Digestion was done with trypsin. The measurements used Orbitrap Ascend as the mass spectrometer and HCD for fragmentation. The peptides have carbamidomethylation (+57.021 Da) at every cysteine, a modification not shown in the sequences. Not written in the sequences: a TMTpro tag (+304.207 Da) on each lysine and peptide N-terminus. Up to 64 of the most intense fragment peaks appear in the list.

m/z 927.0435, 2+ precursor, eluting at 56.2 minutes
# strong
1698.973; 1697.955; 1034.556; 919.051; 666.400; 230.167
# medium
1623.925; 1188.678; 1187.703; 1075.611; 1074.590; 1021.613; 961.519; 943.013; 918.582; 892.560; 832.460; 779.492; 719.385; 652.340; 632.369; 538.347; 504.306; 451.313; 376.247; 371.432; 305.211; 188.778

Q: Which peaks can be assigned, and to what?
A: 451.31 -> y1 +K, 538.35 -> y2 +S, 666.40 -> y3 +Q, 779.49 -> y4 +I, 892.56 -> y5 +L, 1021.61 -> y6 +E, 376.25 -> b1 +A, 504.31 -> b2 +Q, 632.37 -> b3 +Q, 719.39 -> b4 +S, 961.52 -> b6 +LE, 1074.59 -> b7 +L, 1187.70 -> b8 +I, 305.21 -> cleaved tag

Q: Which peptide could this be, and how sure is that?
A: AQQSLELIQSK (confidence 99%)

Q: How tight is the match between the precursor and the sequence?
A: theoretical_mz=927.0530; error=-10.3 ppm.

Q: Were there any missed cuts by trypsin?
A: No missed sites.